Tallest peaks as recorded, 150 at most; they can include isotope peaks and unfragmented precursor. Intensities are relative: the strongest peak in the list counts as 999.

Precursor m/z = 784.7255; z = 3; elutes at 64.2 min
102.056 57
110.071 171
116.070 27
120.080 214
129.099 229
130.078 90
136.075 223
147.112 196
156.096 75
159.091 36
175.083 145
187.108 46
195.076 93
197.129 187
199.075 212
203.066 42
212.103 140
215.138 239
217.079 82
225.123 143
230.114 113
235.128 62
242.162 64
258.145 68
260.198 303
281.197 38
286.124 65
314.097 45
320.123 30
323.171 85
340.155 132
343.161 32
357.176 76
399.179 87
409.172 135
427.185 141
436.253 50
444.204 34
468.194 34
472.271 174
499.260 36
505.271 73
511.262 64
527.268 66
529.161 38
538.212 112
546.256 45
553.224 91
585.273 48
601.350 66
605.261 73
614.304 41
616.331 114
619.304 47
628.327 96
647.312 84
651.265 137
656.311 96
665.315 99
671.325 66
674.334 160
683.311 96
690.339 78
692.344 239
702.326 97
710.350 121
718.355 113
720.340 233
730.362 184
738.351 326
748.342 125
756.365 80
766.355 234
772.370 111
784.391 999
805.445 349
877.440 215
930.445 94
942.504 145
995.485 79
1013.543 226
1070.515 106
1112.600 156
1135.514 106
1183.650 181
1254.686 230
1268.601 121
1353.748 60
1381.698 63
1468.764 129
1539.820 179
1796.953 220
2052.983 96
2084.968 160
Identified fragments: y1 +K (147.11) | y2 +I (260.20) | y7 (805.45) | y8 +H (942.50) | y9 +A (1013.54) | y10 +V (1112.60) | y11 +A (1183.65) | y12 +A (1254.69) | y13 +V (1353.75) | y14 +D (1468.76) | y15 +A (1539.82) | y18 +SGL (1796.95) | b2 +[Gln->pyro-Glu]-QI (225.12) | b3 +D (340.16) | b4 +S (427.19) | b4-H2O (409.17) | b5-H2O (538.21) | a2 (197.13) | int. SGL (258.15) | int. GLAD (357.18) | int. PSFVD (546.26) | immonium E (102.06) | immonium H (110.07) | immonium F (120.08)
Rank 1: [Gln->pyro-Glu]-QIDSESGLADVAAVAHPSFVDIK (confidence 0.99)
Modified residues: cyclisation to pyroglutamate on the N-terminus | Chemical formula: C104H162N26O36 | Theoretical neutral mass: 2351.1645 Da | Backbone bonds with an ion: 15 of 22 | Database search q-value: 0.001 | Measured neutral mass: 2351.155 Da | Order not fixed by the main ion series: Q1-I2, S6-L8, P17-D21

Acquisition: Proteolytic enzyme: trypsin.